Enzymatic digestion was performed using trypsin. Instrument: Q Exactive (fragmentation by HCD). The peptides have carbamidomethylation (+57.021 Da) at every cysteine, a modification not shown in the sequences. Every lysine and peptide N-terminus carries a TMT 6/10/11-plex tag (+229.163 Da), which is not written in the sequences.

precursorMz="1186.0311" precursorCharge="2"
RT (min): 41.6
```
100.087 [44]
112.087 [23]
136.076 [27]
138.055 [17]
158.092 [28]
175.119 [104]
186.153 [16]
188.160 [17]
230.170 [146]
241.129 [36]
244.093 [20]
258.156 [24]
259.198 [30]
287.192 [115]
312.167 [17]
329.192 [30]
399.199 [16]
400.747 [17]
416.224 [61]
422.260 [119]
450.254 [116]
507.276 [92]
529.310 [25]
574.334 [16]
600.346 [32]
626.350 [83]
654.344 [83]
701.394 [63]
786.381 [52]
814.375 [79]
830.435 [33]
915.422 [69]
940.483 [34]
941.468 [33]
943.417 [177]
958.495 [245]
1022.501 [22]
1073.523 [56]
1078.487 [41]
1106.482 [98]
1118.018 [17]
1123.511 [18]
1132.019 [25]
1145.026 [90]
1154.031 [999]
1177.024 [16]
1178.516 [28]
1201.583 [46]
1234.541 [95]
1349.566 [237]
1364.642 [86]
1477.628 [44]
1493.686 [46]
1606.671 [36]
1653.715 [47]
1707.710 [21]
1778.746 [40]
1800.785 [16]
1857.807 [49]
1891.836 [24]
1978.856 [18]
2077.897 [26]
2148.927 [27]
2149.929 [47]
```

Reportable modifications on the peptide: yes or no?
Yes, it bears oxidation on M17.

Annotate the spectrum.
175.119 -> y1 | 1022.501 -> y9 | 287.192 -> b1 | 450.254 -> b2 | 507.276 -> b3 | 654.344 -> b4 | 814.375 -> b5 | 943.417 -> b6 | 1106.482 -> b7 | 1234.541 -> b8 | 1349.566 -> b9 | 1477.628 -> b10 | 1606.671 -> b11 | 1707.710 -> b12 | 1778.746 -> b13 | 1891.836 -> b14 | 1978.856 -> b15 | 158.092 -> y1-NH3 | 258.156 -> y2-CH4SO | 329.192 -> y3-CH4SO | 416.224 -> y4-CH4SO | 529.310 -> y5-CH4SO | 600.346 -> y6-CH4SO | 701.394 -> y7-CH4SO | 830.435 -> y8-CH4SO | 958.495 -> y9-CH4SO | 1073.523 -> y10-CH4SO | 1201.583 -> y11-CH4SO | 1364.642 -> y12-CH4SO | 1493.686 -> y13-CH4SO | 1653.715 -> y14-CH4SO | 1800.785 -> y15-CH4SO | 1857.807 -> y16-CH4SO | 259.198 -> a1 | 422.260 -> a2 | 626.350 -> a4 | 786.381 -> a5 | 915.422 -> a6 | 1078.487 -> a7 | 1154.031 -> parent-CH4SO(2+) | 1177.024 -> parent-H2O(2+) | 112.087 -> immonium R-NH3 | 136.076 -> immonium Y | 230.170 -> tag ion

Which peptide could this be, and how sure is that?
  GYGFCEYQDQETALSAM(+15.99)R, firm

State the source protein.
Cleavage stimulation factor subunit 2, tau variant (Cstf2t, A0ABK0L6W5), residues 58 to 75; the same sequence is also encoded elsewhere (other genes: 2).

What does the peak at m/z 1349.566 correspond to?
That's b9 at m/z 1349.566, in other words the first 9 residues (GYGFCEYQD), charge 1+.